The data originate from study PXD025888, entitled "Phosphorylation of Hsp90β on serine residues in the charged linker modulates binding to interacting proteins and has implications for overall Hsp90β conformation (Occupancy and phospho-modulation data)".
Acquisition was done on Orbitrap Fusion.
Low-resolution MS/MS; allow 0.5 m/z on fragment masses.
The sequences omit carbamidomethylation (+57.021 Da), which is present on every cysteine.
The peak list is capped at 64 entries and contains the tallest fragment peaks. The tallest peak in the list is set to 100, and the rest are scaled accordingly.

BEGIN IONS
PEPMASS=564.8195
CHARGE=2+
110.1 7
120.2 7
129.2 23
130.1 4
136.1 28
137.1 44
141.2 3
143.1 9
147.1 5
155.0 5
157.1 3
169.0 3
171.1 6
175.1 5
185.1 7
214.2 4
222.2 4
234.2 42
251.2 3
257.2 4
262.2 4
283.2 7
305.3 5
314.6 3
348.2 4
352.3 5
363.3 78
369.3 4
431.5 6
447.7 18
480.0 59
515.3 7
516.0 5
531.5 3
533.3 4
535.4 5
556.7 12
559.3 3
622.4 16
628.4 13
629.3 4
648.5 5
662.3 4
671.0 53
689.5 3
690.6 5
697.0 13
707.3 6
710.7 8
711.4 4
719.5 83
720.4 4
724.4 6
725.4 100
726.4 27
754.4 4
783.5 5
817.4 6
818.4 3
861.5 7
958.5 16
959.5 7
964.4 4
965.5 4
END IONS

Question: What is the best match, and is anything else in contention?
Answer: VAPK(+8)PPQMSR(+10), 99%

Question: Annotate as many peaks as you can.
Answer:
- 185.1: y1
- 628.4: y5
- 314.6: y5^2+
- 725.4: y6
- 363.3: y6^2+
- 861.5: y7
- 958.5: y8
- 480.0: y8^2+
- 515.3: y9^2+
- 171.1: b2
- 707.3: y6-H2O
- 143.1: a2
- 556.7: prec-NH3^2+
- 629.3: y5 iso1
- 959.5: y8 iso1